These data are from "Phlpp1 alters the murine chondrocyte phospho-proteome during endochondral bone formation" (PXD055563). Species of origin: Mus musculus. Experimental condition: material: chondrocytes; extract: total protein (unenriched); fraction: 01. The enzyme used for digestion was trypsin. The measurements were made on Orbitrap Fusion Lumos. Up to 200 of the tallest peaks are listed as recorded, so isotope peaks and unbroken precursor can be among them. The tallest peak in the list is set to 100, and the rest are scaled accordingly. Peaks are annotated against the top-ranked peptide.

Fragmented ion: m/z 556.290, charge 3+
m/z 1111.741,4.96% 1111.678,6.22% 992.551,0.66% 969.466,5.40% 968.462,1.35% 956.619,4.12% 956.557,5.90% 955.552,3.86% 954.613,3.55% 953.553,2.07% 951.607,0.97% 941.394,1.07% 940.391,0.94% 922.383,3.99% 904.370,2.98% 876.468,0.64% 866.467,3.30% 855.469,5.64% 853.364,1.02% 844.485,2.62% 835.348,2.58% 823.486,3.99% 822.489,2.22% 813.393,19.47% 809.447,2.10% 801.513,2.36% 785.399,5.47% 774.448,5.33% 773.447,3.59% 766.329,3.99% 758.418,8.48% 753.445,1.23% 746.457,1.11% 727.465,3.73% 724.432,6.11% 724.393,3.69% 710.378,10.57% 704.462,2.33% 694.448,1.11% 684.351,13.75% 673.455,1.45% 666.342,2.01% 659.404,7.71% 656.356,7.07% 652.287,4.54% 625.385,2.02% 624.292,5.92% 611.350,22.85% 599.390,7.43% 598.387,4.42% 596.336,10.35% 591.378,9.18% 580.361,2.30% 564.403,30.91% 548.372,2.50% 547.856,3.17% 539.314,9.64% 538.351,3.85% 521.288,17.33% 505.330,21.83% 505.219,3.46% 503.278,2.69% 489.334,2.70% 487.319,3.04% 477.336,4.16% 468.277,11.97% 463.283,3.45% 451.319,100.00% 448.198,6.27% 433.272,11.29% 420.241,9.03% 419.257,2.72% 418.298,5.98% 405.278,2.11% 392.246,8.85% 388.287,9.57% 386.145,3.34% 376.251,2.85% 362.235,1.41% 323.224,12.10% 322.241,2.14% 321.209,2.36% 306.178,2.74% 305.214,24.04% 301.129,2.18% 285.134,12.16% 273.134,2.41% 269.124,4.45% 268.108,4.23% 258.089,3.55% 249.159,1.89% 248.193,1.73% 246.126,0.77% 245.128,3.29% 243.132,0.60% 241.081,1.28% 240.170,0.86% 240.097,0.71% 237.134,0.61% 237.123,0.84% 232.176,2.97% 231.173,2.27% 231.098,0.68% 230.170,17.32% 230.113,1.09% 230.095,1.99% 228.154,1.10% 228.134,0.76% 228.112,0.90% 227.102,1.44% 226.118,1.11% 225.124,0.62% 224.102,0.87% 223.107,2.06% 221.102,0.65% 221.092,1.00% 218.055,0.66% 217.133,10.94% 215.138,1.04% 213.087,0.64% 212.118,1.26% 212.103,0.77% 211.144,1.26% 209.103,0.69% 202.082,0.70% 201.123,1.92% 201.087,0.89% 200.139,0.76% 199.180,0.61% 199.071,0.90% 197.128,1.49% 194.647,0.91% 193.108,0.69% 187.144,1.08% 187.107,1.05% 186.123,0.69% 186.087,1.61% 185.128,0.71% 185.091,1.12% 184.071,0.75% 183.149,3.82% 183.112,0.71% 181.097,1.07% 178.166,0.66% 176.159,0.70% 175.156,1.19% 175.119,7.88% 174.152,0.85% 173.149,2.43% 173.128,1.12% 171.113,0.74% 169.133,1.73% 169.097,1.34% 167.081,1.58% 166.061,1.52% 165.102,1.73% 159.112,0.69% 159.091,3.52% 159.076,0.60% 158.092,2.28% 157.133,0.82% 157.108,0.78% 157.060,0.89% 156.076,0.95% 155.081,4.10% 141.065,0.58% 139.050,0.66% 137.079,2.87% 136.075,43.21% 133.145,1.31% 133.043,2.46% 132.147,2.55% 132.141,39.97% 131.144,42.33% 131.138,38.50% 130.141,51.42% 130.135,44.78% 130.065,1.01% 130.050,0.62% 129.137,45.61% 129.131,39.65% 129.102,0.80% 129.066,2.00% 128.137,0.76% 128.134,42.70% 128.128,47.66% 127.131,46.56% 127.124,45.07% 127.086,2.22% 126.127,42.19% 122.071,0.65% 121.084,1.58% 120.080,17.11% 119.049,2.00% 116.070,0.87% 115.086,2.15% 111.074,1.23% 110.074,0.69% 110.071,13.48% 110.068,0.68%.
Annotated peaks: imm(H) at 110.071, imm(H)+i at 111.074, imm(F) at 120.080, imm(F)+i at 121.084, reporter at 126.127, reporter at 127.124, reporter at 127.131, reporter at 128.128, reporter at 128.134, reporter at 128.137, reporter at 129.131, reporter at 129.137, reporter at 130.135, reporter at 130.141, reporter at 131.138, reporter at 131.144, reporter at 132.141, reporter at 132.147, reporter at 133.145, imm(Y) at 136.075, imm(Y)+i at 137.079, b2 at 285.134, tag ion at 305.214, b3 at 448.198, y1 at 451.319, b4 at 505.219, y2 at 564.403, a5 at 624.292, b5 at 652.287, y3 at 727.465, b6 at 766.329, b7-18 at 835.348, b7 at 853.364, b8-18 at 922.383, b8 at 940.391, b8+i at 941.394
Candidates, best first:
1. FHYGFNSSYLK(+304.21) [99%]
Modified residues: a TMTpro tag on K11
Calculated monoisotopic mass: 1665.8476 Da
Share of listed intensity explained: 60%
Cleavages seen: 9 of 10
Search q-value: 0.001
Protein match: Epoxide hydrolase 1 (Ephx1, Q9D379)
Measured neutral mass: 1665.848 Da
Order taken from the database: F1-H2